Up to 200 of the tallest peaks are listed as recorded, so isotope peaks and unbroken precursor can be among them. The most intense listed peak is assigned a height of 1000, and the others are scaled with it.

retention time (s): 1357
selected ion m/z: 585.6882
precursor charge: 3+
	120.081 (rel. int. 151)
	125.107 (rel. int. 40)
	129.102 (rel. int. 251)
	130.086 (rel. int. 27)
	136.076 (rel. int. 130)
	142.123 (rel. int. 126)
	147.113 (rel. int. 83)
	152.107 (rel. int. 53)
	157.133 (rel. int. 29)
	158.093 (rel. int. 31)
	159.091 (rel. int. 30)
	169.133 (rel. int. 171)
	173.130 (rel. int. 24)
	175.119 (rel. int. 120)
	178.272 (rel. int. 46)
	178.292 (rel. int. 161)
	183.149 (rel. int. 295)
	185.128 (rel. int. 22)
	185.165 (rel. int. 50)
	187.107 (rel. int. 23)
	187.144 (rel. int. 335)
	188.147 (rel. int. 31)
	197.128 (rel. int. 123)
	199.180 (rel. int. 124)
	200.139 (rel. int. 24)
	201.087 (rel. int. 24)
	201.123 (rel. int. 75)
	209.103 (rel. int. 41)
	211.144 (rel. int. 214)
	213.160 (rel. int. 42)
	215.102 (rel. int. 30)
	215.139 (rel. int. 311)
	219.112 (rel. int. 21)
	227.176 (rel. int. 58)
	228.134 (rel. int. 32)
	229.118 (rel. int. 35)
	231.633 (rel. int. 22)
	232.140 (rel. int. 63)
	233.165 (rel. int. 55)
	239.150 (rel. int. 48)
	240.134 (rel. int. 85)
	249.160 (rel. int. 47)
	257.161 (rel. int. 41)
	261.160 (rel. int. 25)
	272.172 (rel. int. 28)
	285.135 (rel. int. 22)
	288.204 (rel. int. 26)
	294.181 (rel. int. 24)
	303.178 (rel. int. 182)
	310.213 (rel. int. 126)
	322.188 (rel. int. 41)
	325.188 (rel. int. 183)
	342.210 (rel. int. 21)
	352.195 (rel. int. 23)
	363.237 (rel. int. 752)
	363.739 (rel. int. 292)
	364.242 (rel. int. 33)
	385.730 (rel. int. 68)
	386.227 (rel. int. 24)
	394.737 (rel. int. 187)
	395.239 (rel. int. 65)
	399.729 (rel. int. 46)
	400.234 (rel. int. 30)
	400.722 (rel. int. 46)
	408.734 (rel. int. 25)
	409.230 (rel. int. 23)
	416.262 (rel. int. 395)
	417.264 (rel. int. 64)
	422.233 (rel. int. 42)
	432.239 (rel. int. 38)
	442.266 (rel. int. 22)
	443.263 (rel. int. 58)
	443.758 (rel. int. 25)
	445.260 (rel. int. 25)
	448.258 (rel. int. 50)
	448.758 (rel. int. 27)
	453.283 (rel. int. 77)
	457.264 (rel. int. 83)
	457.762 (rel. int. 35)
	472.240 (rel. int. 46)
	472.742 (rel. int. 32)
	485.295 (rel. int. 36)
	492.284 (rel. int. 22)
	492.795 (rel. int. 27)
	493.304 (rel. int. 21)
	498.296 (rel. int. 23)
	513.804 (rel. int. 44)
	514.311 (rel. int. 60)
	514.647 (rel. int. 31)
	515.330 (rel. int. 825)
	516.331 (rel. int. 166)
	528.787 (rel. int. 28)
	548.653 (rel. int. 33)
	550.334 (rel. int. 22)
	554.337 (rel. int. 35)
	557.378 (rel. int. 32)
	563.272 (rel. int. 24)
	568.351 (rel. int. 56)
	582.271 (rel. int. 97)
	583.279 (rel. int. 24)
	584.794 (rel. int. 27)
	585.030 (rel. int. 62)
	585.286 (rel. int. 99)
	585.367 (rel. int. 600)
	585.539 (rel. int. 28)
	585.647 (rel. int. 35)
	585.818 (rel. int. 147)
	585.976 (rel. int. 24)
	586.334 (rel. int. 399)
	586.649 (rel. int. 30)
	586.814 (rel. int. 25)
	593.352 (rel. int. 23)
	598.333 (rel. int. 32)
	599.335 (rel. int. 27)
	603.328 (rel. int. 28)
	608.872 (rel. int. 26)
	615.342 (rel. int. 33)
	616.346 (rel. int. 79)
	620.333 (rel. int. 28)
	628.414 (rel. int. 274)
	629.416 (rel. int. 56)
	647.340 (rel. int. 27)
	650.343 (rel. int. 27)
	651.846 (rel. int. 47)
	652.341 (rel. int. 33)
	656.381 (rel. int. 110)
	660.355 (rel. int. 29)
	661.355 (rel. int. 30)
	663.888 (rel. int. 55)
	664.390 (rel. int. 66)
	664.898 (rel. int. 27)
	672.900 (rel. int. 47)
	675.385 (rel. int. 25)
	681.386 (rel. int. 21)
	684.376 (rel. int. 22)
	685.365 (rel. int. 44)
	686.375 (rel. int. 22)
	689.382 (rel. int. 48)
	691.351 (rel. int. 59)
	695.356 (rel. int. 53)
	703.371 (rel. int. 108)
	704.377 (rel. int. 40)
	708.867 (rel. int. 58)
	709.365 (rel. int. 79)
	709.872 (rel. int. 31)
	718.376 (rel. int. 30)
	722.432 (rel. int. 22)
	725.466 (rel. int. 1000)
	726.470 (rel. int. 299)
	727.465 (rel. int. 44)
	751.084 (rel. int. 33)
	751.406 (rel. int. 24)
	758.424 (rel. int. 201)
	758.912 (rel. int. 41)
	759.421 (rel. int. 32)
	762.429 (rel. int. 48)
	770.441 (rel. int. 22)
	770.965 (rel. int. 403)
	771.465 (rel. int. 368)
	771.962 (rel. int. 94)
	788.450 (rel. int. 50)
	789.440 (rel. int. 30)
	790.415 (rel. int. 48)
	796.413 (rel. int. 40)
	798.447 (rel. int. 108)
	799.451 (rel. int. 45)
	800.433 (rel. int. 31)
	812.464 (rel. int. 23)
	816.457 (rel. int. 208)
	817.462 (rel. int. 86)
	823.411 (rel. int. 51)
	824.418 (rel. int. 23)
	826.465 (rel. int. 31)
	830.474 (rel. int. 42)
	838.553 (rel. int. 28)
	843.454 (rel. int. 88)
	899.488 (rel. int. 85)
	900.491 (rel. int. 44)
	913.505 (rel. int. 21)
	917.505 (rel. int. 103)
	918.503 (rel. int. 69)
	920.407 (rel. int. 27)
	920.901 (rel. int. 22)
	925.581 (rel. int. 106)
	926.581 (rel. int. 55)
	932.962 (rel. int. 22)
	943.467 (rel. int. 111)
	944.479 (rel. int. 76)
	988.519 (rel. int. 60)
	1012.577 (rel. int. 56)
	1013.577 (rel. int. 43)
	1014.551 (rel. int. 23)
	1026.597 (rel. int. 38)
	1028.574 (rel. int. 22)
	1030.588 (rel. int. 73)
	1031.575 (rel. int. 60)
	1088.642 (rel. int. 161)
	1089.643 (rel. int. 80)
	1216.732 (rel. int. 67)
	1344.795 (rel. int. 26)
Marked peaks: 175.119 = y1 +R; 232.140 = y2 +G; 303.178 = y3 +A; 416.262 = y4 +L; 515.330 = y5 +V; 628.414 = y6 +I; 725.466 = y7 +P; 363.237 = y7²⁺; 838.553 = y8 +I; 925.581 = y9 +S; 1088.642 = y10 +Y; 1216.732 = y11 +K; 608.872 = y11²⁺; 1344.795 = y12 +Q; 672.900 = y12²⁺; 722.432 = y13²⁺ +V; 770.965 = y14²⁺ +P; 514.311 = y14³⁺; 215.139 = b2 +LT; 830.474 = b7; 917.505 = b8 +S; 1030.588 = b9 +I; 158.093 = y1-NH3; 664.390 = y12-NH3²⁺; 197.128 = b2-H2O; 294.181 = b3-H2O; 812.464 = b7-H2O; 1012.577 = b9-H2O; 187.144 = a2; 157.133 = int LA-CO; 173.130 = int SI-CO; 183.149 = int IP-CO; 185.128 = int LA; 185.165 = int IV-CO; 200.139 = int VQ-CO; 201.123 = int SI; 211.144 = int IP; 213.160 = int IV; 228.134 = int VQ; 257.161 = int QK; 310.213 = int PIV; 325.188 = int PVQ; 453.283 = int PVQK; 492.284 = int KYSI; 616.346 = int PVQKY; 136.076 = immonium Y; 188.147 = a2 isotope; 363.739 = y7²⁺ isotope; 364.242 = y7²⁺ 2nd isotope; 417.264 = y4 isotope; 514.647 = y14³⁺ isotope; 516.331 = y5 isotope; 629.416 = y6 isotope; 726.470 = y7 isotope; 771.465 = y14²⁺ isotope; 771.962 = y14²⁺ 2nd isotope; 918.503 = b8 isotope; 926.581 = y9 isotope; 1013.577 = b9-H2O isotope; 1089.643 = y10 isotope
Candidates, best first: {"LTPVQKYSIPIVLAGR": "very high, 99%"}
PTMs: none; Monoisotopic mass: 1754.0454 Da; Protein: ATP-dependent RNA helicase DDX4 (Ddx4, Q61496); Neutral mass: 1754.043 Da

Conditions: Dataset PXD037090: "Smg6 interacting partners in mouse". Source species: Mus musculus. Conditions of this sample: material: chromatoid body from testis; genotype: control (Smg6 floxed, Ngn3-Cre negative); extract: DDX4 immunoprecipitation (chromatoid body isolation). Proteolytic enzyme: trypsin. Acquisition details: instrument LTQ Orbitrap Elite, fragmentation HCD.